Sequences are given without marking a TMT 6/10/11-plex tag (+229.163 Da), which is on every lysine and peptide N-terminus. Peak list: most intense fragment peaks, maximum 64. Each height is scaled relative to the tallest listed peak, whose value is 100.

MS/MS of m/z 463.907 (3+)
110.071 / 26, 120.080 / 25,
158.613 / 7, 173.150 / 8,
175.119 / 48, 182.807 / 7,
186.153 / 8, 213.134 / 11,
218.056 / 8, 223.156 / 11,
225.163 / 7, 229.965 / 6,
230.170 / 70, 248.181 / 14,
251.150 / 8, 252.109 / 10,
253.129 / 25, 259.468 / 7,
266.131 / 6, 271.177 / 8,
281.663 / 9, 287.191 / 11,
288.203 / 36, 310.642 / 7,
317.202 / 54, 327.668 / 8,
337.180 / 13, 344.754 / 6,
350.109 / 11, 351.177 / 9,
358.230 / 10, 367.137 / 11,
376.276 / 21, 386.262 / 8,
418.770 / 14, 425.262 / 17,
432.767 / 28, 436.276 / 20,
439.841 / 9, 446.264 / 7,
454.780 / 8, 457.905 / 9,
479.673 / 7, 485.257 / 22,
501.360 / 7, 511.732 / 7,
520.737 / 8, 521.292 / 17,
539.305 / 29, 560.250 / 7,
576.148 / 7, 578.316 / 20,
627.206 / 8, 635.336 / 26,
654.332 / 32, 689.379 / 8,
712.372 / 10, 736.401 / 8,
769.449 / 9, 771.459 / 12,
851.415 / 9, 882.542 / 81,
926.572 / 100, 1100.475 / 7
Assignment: SFNGTDNHIR (firm, 99%)
Modified residues: only the fixed ones; Molecular formula: C56[13C]4H93N18[15N]O19; Matched intensity: 44%; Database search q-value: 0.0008; Source protein: Family with sequence similarity 83 member B (FAM83B, A0A8C0NCG0); Location: 470-479; Taxon: Canis lupus; Order taken from the database: F2-N3
Fragment annotation: immonium H (110.071), immonium F (120.080), y(1) (175.119), y(3)^2+ (213.134), whole tag (230.170), y(2)-NH3 (271.177), y(2) (288.203), b(1) (317.202), y(5)^2+ (327.668), internal DNH (367.137), y(3) (425.262), a(2) (436.276), b(2)-H2O (446.264), parent-H2O^3+ (457.905), y(4)-H2O (521.292), y(4) (539.305), b(3) (578.316), b(4) (635.336), y(5) (654.332), b(6) (851.415)

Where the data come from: The analysed material came from Canis lupus familiaris. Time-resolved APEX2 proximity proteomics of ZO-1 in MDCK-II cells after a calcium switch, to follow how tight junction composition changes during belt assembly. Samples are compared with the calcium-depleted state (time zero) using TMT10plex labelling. Enzyme used for proteolysis: trypsin. The spectra were recorded on Orbitrap Fusion Lumos.